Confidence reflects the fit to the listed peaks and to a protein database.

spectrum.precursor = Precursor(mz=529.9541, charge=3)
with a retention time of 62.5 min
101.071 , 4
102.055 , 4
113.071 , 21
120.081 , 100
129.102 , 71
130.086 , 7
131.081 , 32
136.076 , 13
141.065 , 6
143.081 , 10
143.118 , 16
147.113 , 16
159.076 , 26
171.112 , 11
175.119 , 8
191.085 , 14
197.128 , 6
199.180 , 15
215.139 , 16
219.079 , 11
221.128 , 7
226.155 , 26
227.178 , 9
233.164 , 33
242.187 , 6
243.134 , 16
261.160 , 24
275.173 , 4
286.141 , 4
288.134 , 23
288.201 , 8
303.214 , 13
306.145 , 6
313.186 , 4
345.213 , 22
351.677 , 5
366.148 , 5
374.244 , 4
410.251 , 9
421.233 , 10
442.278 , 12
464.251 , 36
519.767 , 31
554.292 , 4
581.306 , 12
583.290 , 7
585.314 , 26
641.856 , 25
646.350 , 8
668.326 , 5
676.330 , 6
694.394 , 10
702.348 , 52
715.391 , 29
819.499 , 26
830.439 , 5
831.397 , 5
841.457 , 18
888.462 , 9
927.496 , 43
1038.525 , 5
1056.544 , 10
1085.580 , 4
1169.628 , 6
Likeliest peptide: GTFLIEPKPMEPTK
Estimated confidence: 0.99
PTMs: none
Elemental formula: C73H118N16O21S
Monoisotopic mass: 1586.8378 Da
Precursor mass error: +1.7 ppm
Matched intensity: 69%
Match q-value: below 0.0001
Residues the ladder does not order: G1-T2, P9-E11, P12-T13
Interpreted peaks: 102.06 [imm E], 120.08 [imm F], 129.10 [y1-18], 130.09 [y1-17], 131.08 [a2], 141.07 [b2-18], 147.11 [y1], 159.08 [b2], 215.14 [IE-28 internal], 226.16 [PK internal], 233.16 [FL-28 internal], 243.13 [IE internal], 261.16 [FL internal], 288.13 [b3-18], 306.15 [b3], 345.21 [y3], 351.68 [y6^2+], 374.24 [FLI internal], 464.25 [y8^2+], 519.77 [y9-18^2+], 583.29 [PKPME internal], 585.31 [y10^2+], 641.86 [y11^2+], 702.35 [y6], 715.39 [y12^2+], 830.44 [y7], 927.50 [y8], 1038.53 [y9-18], 1056.54 [y9], 1169.63 [y10]

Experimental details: Protein digestion was performed with trypsin. Fragment spectra were generated by HCD and measured on Orbitrap Exploris 480.